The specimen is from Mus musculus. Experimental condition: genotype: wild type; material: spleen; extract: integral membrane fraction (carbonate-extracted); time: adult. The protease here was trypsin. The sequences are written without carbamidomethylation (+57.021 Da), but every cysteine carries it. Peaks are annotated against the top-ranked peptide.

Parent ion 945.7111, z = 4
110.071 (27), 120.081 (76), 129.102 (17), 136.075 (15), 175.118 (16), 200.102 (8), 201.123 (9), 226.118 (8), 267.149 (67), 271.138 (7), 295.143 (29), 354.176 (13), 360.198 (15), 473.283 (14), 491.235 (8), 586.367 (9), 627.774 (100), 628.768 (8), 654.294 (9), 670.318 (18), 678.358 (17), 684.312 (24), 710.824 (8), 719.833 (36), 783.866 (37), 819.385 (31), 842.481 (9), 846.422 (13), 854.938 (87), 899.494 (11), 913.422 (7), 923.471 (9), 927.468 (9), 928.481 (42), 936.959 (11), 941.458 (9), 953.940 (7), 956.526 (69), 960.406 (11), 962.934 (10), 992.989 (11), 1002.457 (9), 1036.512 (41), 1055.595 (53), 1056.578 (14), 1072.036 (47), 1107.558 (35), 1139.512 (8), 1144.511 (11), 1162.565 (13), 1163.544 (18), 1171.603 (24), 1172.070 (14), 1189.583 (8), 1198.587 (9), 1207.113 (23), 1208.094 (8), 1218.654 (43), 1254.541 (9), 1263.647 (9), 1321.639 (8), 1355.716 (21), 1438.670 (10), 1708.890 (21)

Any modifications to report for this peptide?
None to report.

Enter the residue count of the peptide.
35 residues in total.

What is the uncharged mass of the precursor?
M = (m/z − 1.00728) × 4 = 3778.815 Da.

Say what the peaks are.
175.12: y1 +R, 360.20: y3 +GQ, 473.28: y4 +I, 586.37: y5 +L, 842.48: y8 +NAA, 899.49: y9 +G, 956.53: y10 +G, 1055.60: y11 +V, 1218.65: y12 +Y, 1355.72: y13 +H, 678.36: y13²⁺, 1708.89: y17, 854.94: y17²⁺, 928.48: y18²⁺ +F, 992.99: y19²⁺ +E, 1036.51: y20²⁺ +S, 1072.04: y21²⁺ +A, 1107.56: y22²⁺ +A, 1207.11: y24²⁺ +AQ, 1263.65: y25²⁺ +I, 1162.57: y33³⁺, 295.14: b2 +FF, 1002.46: b8, 1139.51: b9 +H, 1254.54: b10 +D, 627.77: b10²⁺, 684.31: b11²⁺ +I, 1438.67: b12 +A, 719.83: b12²⁺, 783.87: b13²⁺ +Q, 819.39: b14²⁺ +A, 962.93: b17²⁺ +ASE, 846.42: y17-NH3²⁺, 1198.59: y24-NH3²⁺, 710.82: b12-H2O²⁺, 953.94: b17-H2O²⁺, 267.15: a2, 354.18: a3, 941.46: parent-NH3⁴⁺, 200.10: int(AQ), 226.12: int(PGA), 271.14: int(AQA), 491.24: int(PGAQH), 654.29: int(PGAQHY), 110.07: immonium H, 120.08: immonium F, 136.08: immonium Y

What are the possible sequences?
FFSDKETFHDIAQAASEFPGAQHYVGGNAALIGQR, probability 99%

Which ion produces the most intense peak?
The peak at m/z 627.774 is b10²⁺: the first 10 residues (FFSDKETFHD), charge 2+.

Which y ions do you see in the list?
y1, y3, y4, y5, y8, y9, y10, y11, y12, y13, y17, y18, y19, y20, y21, y22, y24, y25 and y33.